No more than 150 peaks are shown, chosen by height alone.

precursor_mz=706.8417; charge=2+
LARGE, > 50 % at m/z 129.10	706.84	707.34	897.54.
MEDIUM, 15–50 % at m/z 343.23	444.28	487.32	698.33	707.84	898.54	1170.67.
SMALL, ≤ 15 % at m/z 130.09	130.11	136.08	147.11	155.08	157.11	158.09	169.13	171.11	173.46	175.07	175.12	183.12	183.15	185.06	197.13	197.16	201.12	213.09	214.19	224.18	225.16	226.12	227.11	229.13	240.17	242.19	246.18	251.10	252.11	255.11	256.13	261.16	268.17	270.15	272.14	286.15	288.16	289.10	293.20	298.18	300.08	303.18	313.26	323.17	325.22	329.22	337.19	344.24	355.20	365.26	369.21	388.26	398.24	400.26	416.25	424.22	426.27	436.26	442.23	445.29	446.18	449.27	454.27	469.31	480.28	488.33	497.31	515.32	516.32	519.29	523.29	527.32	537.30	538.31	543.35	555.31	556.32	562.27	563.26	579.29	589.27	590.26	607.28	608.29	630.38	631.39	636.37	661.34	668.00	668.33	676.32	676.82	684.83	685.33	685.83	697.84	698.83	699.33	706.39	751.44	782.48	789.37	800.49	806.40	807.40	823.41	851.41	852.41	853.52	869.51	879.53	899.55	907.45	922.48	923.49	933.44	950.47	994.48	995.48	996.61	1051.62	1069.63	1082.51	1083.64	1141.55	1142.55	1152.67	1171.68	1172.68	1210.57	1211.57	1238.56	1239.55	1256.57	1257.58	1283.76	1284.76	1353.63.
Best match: RDFSTPFVC(+57.02)GAR (confidence 99%)
Calculated mass: 1411.6667 Da
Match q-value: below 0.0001
From protein: Pyridoxal 5'-phosphate synthase subunit PdxS (pdxS, Q8RDP7)
Residues: 107-118
Taxon: Fusobacterium nucleatum
Observed mass: 1411.669 Da
Order taken from the database: P6-F7, G10-A11
What each peak is:
- precursor²⁺, 706.84
- precursor²⁺ isotope, 707.34
- precursor-NH3²⁺, 698.33
- precursor²⁺ 2nd isotope, 707.84
- y7, 806.40
- precursor-NH3²⁺ isotope, 698.83
- y1, 175.12
- y10, 1141.55
- b2, 272.14
- b7, 851.41
- y11, 1256.57
- y4-NH3, 446.18
- a8, 922.48
- b5, 607.28
- precursor-NH3²⁺ 2nd isotope, 699.33
- b8, 950.47
- y10 isotope, 1142.55
- y1-NH3, 158.09
- a11, 1210.57
- y7 isotope, 807.40
- b2-NH3, 255.11
- y9, 994.48
- a7, 823.41
- b7 isotope, 852.41
- precursor-H2O²⁺, 697.84
- y1-H2O, 157.11
- int. C(+57.02)GA, 289.10
- y11 isotope, 1257.58
- y8, 907.45
- y3-NH3, 286.15
- y7-NH3, 789.37
- a5, 579.29
- y5, 562.27
- y11-NH3, 1239.55
- a8 isotope, 923.49
- y3, 303.18
- y9 isotope, 995.48
- b11, 1238.56
- b5-NH3, 590.26
- b5 isotope, 608.29
- y2-NH3, 229.13
- b5-H2O, 589.27
- a11 isotope, 1211.57
- b8-NH3, 933.44
Probable co-eluting peptide: KISSVPGISVTPVK, charge 2, m/z 706.43; its peaks: y1 147.11, b2 242.19, y2 246.18, b3 329.22, y3 343.23, b4 416.25, y4 444.28, b5 515.32, y5 543.35, y6 630.38, b8 782.48, y8 800.49, b9 869.51, y9 897.54, y10 996.61, b11 1069.63, y11 1083.64, y12 1170.67, y13 1283.76

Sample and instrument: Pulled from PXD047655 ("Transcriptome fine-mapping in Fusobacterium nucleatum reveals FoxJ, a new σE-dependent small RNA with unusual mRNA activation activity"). Taxonomy: Fusobacterium nucleatum subsp. nucleatum ATCC 23726. Experimental condition: strain: ATCC 23726; material: cells; genome: NZ_CP028109.1. The protein sample was treated with trypsin for digestion. Setup: Orbitrap Fusion, HCD.